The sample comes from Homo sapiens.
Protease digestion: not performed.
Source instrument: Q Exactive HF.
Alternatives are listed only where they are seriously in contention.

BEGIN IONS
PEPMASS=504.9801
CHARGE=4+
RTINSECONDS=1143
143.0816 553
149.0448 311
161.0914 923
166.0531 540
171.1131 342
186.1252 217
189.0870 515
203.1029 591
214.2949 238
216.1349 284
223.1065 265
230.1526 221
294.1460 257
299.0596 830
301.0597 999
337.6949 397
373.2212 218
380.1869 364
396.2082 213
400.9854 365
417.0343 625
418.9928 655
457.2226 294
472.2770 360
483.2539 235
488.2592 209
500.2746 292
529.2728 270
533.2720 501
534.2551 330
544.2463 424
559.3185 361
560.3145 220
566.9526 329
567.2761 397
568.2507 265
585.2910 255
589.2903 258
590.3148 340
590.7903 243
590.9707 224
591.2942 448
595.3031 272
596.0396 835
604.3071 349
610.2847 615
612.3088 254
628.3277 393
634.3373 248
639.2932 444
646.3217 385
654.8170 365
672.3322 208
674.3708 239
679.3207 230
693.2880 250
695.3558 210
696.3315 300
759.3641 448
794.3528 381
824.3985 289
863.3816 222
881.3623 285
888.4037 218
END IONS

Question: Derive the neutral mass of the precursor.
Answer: Mass (neutral) 2015.891 Da, computed as (m/z − 1.00728) × 4.

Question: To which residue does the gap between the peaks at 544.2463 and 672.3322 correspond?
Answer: The observed gap, 128.0859, agrees with the residue mass of lysine (K), 128.0950.

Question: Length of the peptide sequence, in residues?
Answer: A total of 17 residues.

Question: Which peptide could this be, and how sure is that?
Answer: TSYNRGDSTFESKSYKM[+15.9949]
P(correct): 0.99

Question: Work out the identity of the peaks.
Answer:
  166.0531 y1
  294.1460 y2
  544.2463 y4
  672.3322 y5
  759.3641 y6
  380.1869 y6++
  888.4037 y7
  610.2847 y15+++
  639.2932 y16+++
  189.0870 b2
  679.3207 b6
  794.3528 b7
  881.3623 b8
  161.0914 a2

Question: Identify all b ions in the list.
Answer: b2, b6, b7 and b8.

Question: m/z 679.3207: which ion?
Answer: m/z 679.3207 represents b6, namely the first 6 residues (TSYNRG), charge 1+.